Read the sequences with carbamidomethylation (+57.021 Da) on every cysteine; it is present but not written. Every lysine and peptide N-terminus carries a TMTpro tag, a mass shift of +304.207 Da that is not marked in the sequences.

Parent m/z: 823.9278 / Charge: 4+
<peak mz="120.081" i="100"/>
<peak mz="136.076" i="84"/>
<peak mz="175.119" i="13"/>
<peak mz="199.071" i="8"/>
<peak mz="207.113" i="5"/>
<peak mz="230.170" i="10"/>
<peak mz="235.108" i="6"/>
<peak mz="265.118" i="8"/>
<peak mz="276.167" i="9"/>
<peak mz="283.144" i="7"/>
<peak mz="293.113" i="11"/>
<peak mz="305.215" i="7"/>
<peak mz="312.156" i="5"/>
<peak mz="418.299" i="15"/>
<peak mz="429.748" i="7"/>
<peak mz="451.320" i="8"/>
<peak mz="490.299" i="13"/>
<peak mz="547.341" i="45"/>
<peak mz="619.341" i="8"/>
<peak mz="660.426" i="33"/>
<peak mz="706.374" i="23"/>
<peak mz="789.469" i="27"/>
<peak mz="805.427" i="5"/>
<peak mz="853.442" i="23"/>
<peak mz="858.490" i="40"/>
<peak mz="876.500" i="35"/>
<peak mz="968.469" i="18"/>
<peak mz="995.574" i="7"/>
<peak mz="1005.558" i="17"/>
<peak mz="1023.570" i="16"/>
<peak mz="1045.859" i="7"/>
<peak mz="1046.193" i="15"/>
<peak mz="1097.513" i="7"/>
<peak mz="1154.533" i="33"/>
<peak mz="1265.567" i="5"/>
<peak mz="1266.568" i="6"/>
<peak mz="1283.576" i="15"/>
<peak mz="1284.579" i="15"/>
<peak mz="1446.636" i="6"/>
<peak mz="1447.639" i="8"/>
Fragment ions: 305.22 tag ion; 451.32 y1; 547.34 b2; 805.43 b4; 1005.56 b6
Call: ELEEISERLEEAGGATSVQIEMNK, carrying a sodium ion in place of a proton (+21.982 Da) at an undetermined site, probability 40%
Observed mass: 3291.682 Da

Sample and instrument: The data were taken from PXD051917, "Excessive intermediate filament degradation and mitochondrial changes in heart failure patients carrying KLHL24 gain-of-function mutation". Sample species: Homo sapiens. Cleavage enzyme: trypsin. Spectra were recorded on Orbitrap Exploris 480 using HCD fragmentation.